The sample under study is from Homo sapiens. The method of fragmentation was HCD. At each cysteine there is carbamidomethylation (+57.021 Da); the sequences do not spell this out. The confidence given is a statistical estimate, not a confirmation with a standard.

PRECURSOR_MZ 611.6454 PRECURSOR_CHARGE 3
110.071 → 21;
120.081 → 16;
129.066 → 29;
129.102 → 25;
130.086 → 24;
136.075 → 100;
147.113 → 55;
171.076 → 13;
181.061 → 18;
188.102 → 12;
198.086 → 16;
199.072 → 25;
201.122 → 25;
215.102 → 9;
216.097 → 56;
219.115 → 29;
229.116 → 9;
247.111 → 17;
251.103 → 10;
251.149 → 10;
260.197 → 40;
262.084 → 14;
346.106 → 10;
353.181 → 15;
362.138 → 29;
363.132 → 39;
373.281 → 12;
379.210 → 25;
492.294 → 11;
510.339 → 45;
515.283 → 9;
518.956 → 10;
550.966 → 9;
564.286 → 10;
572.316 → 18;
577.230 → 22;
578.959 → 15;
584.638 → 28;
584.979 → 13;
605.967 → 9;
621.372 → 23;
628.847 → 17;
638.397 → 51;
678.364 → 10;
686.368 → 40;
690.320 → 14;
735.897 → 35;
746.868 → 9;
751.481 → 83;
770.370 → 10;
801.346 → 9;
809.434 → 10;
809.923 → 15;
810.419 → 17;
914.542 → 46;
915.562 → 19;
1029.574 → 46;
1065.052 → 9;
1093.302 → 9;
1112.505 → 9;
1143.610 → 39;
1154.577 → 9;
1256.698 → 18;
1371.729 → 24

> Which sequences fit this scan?
TNM[Oxidation]VDLNDYLQHILK - very strong, 99%

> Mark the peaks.
y1 at 147.113 | y2 at 260.197 | y3 at 373.281 | y4 at 510.339 | y5 at 638.397 | y6 at 751.481 | y7 at 914.542 | y8 at 1029.574 | y8^2 at 515.283 | y9 at 1143.610 | y9^2 at 572.316 | y10 at 1256.698 | y10^2 at 628.847 | y11 at 1371.729 | y11^2 at 686.368 | y12^2 at 735.897 | y13^2 at 809.434 | b2 at 216.097 | b3 at 363.132 | b5 at 577.230 | b6 at 690.320 | y1-18 at 129.102 | y1-17 at 130.086 | y5-17 at 621.372 | b2-18 at 198.086 | b2-17 at 199.072 | b3-17 at 346.106 | a2 at 188.102 | parent-17^3 at 605.967 | internal-DL-28 at 201.122 | internal-VD at 215.102 | internal-M[Oxidation]V-28 at 219.115 | internal-DL at 229.116 | internal-M[Oxidation]V at 247.111 | internal-HI at 251.149 | internal-NM[Oxidation] at 262.084 | internal-M[Oxidation]VD at 362.138 | internal-LQH at 379.210 | internal-LQHI at 492.294 | imm(H) at 110.071 | imm(Y) at 136.075

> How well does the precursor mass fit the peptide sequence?
The m/z calculates to 611.6452, so the error is +0.3 ppm.

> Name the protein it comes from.
Coatomer subunit beta (COPB1, P53618), residues 857 to 871.